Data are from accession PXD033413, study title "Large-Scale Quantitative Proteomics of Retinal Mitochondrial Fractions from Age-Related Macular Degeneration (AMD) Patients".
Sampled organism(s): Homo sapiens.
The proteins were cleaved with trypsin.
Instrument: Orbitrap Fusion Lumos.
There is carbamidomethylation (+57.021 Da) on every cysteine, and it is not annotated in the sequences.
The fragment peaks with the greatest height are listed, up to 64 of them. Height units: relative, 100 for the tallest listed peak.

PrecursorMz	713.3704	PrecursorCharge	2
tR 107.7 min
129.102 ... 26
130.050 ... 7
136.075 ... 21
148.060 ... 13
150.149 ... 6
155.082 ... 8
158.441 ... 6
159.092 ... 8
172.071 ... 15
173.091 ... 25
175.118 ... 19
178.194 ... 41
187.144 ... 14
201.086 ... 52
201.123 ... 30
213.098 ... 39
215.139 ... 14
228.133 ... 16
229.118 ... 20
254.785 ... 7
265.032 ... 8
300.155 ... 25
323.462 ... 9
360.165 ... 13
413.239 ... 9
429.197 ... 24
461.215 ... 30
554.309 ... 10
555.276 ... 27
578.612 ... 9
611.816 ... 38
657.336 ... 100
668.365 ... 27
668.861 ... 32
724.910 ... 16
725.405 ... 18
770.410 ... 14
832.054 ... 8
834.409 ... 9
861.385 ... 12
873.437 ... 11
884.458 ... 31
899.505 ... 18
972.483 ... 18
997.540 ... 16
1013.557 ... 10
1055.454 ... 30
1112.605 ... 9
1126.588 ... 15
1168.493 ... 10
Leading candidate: AEVEINIPVTFHG
How sure: 0.99
Alternative assignments: n/a
Molecular formula: C65H100N16O20 | Precursor error: -2.6 ppm | Explained intensity: 48% | Bond coverage: 9 of 12 | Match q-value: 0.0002 | Species: Homo sapiens | Measured neutral mass: 1424.726 Da | Specificity: one end was not made by the enzyme
What each peak is: y2 at 213.098 | y3 at 360.165 | y4 at 461.215 | y6 at 657.336 | y7 at 770.410 | y8 at 884.458 | y9 at 997.540 | y10 at 1126.588 | b2 at 201.086 | b3 at 300.155 | b4 at 429.197 | y10-NH3^2 at 555.276 | a2 at 173.091 | VT internal at 201.123 | IN internal at 228.133 | EV internal at 229.118